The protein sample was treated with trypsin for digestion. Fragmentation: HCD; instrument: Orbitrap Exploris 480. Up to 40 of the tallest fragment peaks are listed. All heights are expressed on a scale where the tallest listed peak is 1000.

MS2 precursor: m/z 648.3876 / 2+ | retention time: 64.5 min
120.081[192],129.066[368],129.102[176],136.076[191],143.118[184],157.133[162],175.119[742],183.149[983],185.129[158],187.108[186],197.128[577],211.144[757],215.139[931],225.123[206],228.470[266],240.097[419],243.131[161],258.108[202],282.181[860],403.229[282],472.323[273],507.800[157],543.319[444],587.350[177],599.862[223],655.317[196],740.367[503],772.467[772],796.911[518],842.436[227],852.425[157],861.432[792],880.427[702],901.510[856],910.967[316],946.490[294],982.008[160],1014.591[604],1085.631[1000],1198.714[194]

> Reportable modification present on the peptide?
Negative.

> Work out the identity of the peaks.
157.13  internal-LA-CO
175.12  y1+
183.15  a2+
185.13  internal-LA
211.14  b2+
282.18  b3+
472.32  y4+
507.80  y9++
543.32  y10++
587.35  y5+
599.86  y11++
772.47  y7+
901.51  y8+
1014.59  y9+
1085.63  y10+
1198.71  y11+

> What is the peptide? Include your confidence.
PLALEGKDLLAR
Confidence: firm

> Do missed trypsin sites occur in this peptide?
1, located after K7.